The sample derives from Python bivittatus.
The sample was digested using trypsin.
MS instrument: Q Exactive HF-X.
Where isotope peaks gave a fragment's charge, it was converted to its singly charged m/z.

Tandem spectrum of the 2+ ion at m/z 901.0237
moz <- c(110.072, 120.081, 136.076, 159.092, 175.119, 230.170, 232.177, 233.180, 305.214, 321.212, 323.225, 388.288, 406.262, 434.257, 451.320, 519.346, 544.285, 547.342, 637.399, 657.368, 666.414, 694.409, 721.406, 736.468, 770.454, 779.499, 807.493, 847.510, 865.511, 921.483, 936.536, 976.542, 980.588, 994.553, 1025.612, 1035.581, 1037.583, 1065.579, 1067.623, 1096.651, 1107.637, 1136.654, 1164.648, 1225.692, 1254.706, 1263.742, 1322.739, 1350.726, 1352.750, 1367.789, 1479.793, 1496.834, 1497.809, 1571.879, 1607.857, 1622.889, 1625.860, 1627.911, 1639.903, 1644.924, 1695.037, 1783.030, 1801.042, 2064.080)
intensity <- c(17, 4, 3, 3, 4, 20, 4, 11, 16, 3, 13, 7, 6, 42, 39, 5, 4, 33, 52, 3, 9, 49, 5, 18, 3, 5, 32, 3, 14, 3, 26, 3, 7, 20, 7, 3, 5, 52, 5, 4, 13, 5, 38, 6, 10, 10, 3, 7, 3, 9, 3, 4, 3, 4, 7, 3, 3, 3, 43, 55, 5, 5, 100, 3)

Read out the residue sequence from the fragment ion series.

Precursor m/z 901.0237, charge 2+, neutral mass 1800.033 Da.

In the y series, reading runs from the C-terminus and begins at water plus a proton (19.018):
y1 451.320: +432.302 = K(+304.21)
y2 637.399: +186.079 = W
y3 736.468: +99.069 = V
y4 865.511: +129.043 = E
y5 994.553: +129.042 = E
y6 1107.637: +113.084 = L/I
y7 1254.706: +147.069 = F
y8 1367.789: +113.083 = L/I
Taking the last y ion from MH+ leaves 433.25 = E with the terminal +304.21

b-ion series, N-terminus onward, starting at 1.007 (a proton):
b1 434.257: +433.250 = E with the terminal +304.21
b2 547.342: +113.085 = L/I
b3 694.409: +147.067 = F
b4 807.493: +113.084 = L/I
b5 936.536: +129.043 = E
b6 1065.579: +129.043 = E
b7 1164.648: +99.069 = V
b8 1350.726: +186.078 = W
Remainder from the last b ion to MH+ minus water: 432.30 = K(+304.21)

The matched sequence, [TMTpro]-ELFIEEVWK[TMTpro], has a theoretical mass of 1800.032 Da. These steps cannot tell L from I.

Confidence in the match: almost certain, 99%
Peak identities: imm. F at 120.08, imm. W at 159.09, cleaved tag at 305.21, a1 at 406.26, b1 at 434.26, y1 at 451.32, a2 at 519.35, b2 at 547.34, y2 at 637.40, a3 at 666.41, b3 at 694.41, y3 at 736.47, a4 at 779.50, b4 at 807.49, y4 at 865.51, b5 at 936.54, y5-H2O at 976.54, y5 at 994.55, a6 at 1037.58, b6 at 1065.58, y6 at 1107.64, a7 at 1136.65, b7 at 1164.65, y7 at 1254.71, a8 at 1322.74, b8 at 1350.73, y8 at 1367.79, prec at 1801.04